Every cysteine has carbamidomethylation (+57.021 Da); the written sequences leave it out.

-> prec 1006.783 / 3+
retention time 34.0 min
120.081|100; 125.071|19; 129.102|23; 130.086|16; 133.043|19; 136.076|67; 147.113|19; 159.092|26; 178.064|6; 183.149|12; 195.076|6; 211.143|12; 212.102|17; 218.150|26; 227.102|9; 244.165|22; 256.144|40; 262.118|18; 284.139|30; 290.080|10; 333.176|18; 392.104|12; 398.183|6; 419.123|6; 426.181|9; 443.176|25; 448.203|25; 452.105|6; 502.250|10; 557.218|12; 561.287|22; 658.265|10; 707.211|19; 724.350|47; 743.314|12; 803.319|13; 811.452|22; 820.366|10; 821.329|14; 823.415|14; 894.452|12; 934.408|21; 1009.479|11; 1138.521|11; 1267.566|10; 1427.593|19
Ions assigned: immonium F = 120.081; y1-H2O = 129.102; y1-NH3 = 130.086; immonium C(cam) = 133.043; immonium Y = 136.076; y1 = 147.113; immonium W = 159.092; b2-NH3 = 195.076; b2 = 212.102; y2 = 218.150; PE internal = 227.102; PW-CO internal = 256.144; FN internal = 262.118; PW internal = 284.139; CE internal = 290.080; y3 = 333.176; NPW internal = 398.183; CEE internal = 419.123; PETD internal = 443.176; y4 = 448.203; b5 = 557.218; y5 = 561.287; b6 = 658.265; y6 = 724.350; b7-H2O = 803.319; b7 = 821.329; y7 = 823.415; y8 = 894.452; b8 = 934.408; y9 = 1009.479; y10 = 1138.521; y11 = 1267.566; y12 = 1427.593
Best hit: NPETDTYILFNPWCEEDAVYLDDAK, probability 0.99
Theoretical neutral mass: 3017.3277 Da | Matched intensity: 81% | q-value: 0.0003 | Source protein: Coagulation factor XIII A chain (F13A1, F6UZI2) | Protein positions: 176-200 | Residues whose order the peaks leave open: N1-P2, E3-D5, L9-W13
Probable co-eluting peptide: CCAEADPPACYATVFDQFTPLVEEPK (3+, m/z 1005.78): y2 = 244.165; b3 = 392.104; y4 = 502.250; b6 = 707.211; y7 = 811.452

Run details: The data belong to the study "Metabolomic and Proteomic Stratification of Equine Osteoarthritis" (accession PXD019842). The sample analysed here came from Equus caballus. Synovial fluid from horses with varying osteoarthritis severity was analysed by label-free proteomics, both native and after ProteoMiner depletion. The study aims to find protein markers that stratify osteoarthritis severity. Conditions of this sample: material: synovial fluid; extract: ProteoMiner depleted. Proteins were subjected to digestion with trypsin. Mass spectrometer used: Q Exactive.